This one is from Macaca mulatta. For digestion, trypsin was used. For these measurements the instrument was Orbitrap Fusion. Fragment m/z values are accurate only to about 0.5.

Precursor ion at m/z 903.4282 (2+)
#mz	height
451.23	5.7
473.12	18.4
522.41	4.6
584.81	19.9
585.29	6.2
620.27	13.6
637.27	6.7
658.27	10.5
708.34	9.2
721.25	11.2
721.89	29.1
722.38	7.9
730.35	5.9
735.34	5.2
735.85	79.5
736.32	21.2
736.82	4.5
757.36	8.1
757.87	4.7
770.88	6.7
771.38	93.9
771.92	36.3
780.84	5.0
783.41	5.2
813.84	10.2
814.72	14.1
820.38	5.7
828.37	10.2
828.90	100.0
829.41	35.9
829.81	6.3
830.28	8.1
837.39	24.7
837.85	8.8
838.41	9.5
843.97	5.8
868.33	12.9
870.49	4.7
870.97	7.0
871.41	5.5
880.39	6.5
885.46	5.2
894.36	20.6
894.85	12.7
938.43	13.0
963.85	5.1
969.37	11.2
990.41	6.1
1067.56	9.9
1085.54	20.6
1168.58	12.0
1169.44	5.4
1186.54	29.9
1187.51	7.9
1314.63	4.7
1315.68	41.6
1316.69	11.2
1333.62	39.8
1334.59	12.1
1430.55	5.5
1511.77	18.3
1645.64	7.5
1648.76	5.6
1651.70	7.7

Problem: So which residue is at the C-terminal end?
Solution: Methionine (M).

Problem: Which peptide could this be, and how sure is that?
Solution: {"[TMTpro]-AFNAETFTFHADM": "99%"}

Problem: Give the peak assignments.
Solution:
ion	m/z
y4+	473.12
y6+	721.25
y7+	868.33
y8+	969.37
y10++	585.29
y12+	1430.55
b3+	637.27
b4+	708.34
b5+	837.39
b6+	938.43
b7+	1085.54
b8+	1186.54
b9+	1333.62
b10++	735.85
b11++	771.38
b12++	828.90
b5-NH3+	820.38
b7-H2O+	1067.56
b8-H2O+	1168.58
b9-H2O+	1315.68
b3-NH3+ or y5+	620.27
prec-H2O++	894.36
b8+ M+1	1187.51
b9-H2O+ M+1	1316.69
b9+ M+1	1334.59

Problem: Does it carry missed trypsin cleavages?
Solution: No, none.

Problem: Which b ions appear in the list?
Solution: b3, b4, b5, b6, b7, b8, b9, b10, b11 and b12.

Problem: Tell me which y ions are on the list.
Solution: y4, y6, y7, y8, y10 and y12.